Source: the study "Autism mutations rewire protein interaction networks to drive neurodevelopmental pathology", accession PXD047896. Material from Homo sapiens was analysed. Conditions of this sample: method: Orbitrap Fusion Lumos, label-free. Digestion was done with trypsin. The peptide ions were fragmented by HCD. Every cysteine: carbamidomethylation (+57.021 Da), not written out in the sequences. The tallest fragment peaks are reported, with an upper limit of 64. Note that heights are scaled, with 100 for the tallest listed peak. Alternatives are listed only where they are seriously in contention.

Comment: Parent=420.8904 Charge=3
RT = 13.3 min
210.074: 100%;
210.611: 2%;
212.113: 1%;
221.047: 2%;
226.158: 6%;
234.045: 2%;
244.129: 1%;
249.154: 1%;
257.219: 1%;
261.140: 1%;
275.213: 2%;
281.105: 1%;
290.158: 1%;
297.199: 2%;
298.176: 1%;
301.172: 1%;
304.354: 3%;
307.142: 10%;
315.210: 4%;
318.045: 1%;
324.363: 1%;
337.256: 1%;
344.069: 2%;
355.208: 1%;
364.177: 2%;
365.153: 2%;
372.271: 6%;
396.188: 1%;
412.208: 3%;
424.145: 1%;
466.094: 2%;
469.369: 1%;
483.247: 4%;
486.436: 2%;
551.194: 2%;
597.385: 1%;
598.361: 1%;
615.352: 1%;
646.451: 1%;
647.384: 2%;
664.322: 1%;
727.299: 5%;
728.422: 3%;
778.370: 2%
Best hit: KGEPAYENPKK (90%)
Mods: none
Elemental formula: C56H89N15O18
Bonds covered: 5 of 10
Protein: Autism susceptibility gene 2 protein (AUTS2, Q8WXX7)
Species: Homo sapiens
Observed mass: 1259.649 Da
Ion assignments:
mz,ion
275.213,y2
372.271,y3
412.208,b4
483.247,b5
615.352,y5